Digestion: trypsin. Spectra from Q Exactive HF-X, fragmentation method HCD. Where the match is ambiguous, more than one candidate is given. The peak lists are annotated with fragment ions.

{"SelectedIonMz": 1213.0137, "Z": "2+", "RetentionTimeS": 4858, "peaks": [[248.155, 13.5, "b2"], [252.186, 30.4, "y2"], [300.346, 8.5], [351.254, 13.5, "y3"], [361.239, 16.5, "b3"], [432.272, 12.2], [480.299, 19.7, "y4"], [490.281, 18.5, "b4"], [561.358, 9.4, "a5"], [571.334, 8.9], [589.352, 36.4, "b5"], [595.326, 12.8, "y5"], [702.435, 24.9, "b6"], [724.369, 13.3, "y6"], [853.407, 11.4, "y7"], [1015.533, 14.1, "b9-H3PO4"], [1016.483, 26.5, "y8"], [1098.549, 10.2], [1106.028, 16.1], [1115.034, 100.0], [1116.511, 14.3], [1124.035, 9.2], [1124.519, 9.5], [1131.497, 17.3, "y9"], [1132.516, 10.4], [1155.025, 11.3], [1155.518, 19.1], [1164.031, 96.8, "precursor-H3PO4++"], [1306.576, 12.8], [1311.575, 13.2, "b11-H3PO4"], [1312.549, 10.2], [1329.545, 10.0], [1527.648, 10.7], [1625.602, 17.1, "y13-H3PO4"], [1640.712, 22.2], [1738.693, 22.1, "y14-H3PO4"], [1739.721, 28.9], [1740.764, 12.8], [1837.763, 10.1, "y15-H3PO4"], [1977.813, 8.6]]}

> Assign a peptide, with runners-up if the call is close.
1. K(+4)DIEVLS(ph)EDT(ph)DYEEDEVTK(+4)	99%

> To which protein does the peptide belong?
AT-rich interactive domain-containing protein 4B (ARID4B, Q4LE39), residues 784 to 802.